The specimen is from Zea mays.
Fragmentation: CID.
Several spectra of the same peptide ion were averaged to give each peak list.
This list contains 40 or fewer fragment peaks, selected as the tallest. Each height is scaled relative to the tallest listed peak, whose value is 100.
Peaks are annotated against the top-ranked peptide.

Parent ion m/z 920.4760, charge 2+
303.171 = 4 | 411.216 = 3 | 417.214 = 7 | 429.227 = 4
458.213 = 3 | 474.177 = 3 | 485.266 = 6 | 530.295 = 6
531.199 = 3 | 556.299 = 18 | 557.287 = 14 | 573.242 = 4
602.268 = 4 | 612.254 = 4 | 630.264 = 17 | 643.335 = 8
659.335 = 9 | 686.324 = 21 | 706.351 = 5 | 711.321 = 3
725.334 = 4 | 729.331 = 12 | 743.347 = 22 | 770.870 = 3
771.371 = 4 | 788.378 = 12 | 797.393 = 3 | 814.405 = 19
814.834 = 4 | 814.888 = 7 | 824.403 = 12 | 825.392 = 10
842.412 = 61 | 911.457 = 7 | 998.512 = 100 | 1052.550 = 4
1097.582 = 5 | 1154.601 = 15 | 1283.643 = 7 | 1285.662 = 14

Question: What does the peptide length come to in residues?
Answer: Peptide length = 17 residues.

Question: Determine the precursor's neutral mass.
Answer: M = (m/z − 1.00728) × 2 = 1838.937 Da.

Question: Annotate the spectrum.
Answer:
303.171: y3+ +AGR
417.214: y4+ +N
530.295: y5+ +L
659.335: y6+ +E
788.378: y7+ +E
998.512: y9+ +PI
1097.582: y10+ +V
1154.601: y11+ +G
1283.643: y12+ +E
706.351: y13++ +Q
770.870: y14++ +E
429.227: b4+
557.287: b5+ +Q
686.324: b6+ +E
743.347: b7+ +G
842.412: b8+ +V
1052.550: b10+ +PI
411.216: b4-H2O+
725.334: b7-H2O+
824.403: b8-H2O+
825.392: b8-NH3+
911.457: p-H2O++
458.213: int ISEQ
474.177: int SEQE
771.371: y14++ isotope

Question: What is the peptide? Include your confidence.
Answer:
- VISEQEGVPIEELNAGR | 99%

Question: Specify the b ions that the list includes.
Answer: b4, b5, b6, b7, b8 and b10.

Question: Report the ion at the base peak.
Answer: Ion y9+ is the peak at m/z 998.512: the last 9 residues (PIEELNAGR), charge 1+.

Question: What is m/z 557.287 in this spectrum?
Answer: The peak at m/z 557.287 is the ion b5+, which here means the first 5 residues (VISEQ), charge 1+.

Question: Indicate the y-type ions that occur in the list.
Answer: y3, y4, y5, y6, y7, y9, y10, y11, y12, y13 and y14.